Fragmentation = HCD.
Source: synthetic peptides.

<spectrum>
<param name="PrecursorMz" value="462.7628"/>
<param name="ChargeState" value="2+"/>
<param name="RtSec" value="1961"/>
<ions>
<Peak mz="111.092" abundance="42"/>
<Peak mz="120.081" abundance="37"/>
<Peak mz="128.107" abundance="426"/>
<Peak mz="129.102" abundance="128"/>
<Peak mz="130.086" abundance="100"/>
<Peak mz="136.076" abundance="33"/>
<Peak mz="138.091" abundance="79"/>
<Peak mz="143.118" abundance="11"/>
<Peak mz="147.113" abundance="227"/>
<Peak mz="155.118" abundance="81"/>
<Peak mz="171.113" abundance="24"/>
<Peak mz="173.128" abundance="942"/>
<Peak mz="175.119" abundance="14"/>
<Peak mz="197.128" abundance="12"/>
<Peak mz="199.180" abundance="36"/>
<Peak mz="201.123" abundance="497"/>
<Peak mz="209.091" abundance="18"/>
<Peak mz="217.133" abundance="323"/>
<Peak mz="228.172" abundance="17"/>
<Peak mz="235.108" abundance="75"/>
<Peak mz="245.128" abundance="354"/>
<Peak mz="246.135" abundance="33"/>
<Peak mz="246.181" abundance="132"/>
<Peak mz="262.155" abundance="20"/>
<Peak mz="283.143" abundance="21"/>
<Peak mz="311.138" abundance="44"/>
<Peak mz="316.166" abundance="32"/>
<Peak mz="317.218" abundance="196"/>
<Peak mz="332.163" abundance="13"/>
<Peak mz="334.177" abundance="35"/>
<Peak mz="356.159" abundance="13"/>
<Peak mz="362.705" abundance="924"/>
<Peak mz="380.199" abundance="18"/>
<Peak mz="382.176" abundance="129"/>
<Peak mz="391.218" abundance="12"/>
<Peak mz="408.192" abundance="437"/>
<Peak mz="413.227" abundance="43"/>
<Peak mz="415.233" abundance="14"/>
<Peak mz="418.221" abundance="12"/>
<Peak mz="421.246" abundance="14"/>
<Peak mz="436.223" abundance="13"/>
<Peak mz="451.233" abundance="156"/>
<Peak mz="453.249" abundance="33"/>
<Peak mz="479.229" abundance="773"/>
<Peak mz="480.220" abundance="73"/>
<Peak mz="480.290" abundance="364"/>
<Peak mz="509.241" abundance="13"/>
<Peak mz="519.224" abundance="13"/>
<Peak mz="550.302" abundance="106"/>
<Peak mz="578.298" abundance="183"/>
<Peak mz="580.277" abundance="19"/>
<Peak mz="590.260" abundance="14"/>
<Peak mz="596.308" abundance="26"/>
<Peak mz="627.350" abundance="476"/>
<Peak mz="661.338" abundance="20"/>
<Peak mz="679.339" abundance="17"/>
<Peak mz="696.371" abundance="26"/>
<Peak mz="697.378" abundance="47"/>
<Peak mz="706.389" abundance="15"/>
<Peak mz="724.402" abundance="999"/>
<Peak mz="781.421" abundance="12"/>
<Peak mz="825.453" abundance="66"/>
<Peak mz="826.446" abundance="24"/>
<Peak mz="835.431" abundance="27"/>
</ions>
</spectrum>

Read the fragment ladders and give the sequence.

Converting the precursor at m/z 462.7628 (2+) to neutral mass gives 923.511 Da.

From the C-terminus, the y series, with water plus one proton (19.018) as its origin:
y1 147.113: +128.095 = K
y2 246.181: +99.068 = V
y3 317.218: +71.037 = A
y5 627.350: +310.132 = possibly F + Y (order not shown)
y6 724.402: +97.052 = P
y7 825.453: +101.051 = T
Remainder from the last y ion to MH+: 99.07 = V

Reading the b ions from the N-terminus, with a proton (1.007) as the start:
b2 201.123: +200.116 = possibly L/I + S, or T + V (order not shown)
b ion 679.339: +478.216 = a gap, left open
MH+ minus water minus the last b ion: 227.17 = possibly K + V (order not shown)

What the steps support is VTP(310.132 Da)AVK; they leave the rest open.

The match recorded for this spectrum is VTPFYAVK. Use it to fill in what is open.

310.132 = FY (calculated 310.132)
The peptide's calculated mass is 923.512 Da.

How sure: confident, 99%
Fragment assignments: 120.081 = imm F, 129.102 = y1-H2O, 130.086 = y1-NH3, 136.076 = imm Y, 143.118 = internal AV-CO, 147.113 = y1, 171.113 = internal AV, 173.128 = a2, 201.123 = b2, 217.133 = internal PF-CO, 228.172 = y2-H2O, 235.108 = internal YA, 245.128 = internal PF, 246.181 = y2, 283.143 = internal FY-CO, 311.138 = internal FY, 317.218 = y3, 334.177 = internal YAV, 362.705 = y6^2, 382.176 = internal FYA, 408.192 = internal PFY, 413.227 = y7^2, 479.229 = internal PFYA, 509.241 = internal TPFY, 578.298 = internal PFYAV, 627.350 = y5, 661.338 = b6-H2O, 679.339 = b6, 724.402 = y6, 825.453 = y7